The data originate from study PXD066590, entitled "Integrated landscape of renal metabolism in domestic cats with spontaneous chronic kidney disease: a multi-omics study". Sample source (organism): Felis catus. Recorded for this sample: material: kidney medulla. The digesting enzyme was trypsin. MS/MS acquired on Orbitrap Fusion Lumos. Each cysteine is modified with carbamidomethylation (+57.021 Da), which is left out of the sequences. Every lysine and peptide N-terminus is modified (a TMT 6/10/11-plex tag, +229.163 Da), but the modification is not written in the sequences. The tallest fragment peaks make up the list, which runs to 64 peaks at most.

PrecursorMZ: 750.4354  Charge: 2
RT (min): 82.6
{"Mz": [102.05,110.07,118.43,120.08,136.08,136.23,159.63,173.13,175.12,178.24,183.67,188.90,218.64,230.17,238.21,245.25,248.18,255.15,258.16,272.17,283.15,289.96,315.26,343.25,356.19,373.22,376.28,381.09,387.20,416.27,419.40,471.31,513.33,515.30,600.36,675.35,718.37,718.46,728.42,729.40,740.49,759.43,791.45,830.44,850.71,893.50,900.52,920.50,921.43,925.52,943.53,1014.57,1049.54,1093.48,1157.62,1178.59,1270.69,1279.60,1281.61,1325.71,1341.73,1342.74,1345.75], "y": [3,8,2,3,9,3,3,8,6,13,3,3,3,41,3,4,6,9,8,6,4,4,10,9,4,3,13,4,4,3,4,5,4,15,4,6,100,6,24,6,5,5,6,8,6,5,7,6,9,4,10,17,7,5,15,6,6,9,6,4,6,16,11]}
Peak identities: [(175.12, "y1 +R"), (272.17, "y2 +P"), (373.22, "y3 +T"), (900.52, "y8"), (1157.62, "y10 +QE"), (343.25, "b1 +L"), (471.31, "b2 +Q"), (600.36, "b3 +E"), (729.40, "b4 +E"), (830.44, "b5 +T"), (943.53, "b6 +L"), (1014.57, "b7 +A"), (255.15, "y2-NH3"), (356.19, "y3-NH3"), (925.52, "b6-H2O"), (315.26, "a1"), (102.05, "immonium E"), (230.17, "whole tag")]
Putative peptide: LQEETLAITPR
Chance of being right: 99%
Formula: C63[13C]4H115N16[15N]O21
Error: +0.3 ppm
Share of listed intensity explained: 30%
Bonds covered: 10 of 10
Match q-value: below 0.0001
Organism: Felis catus
Measured neutral mass: 1498.856 Da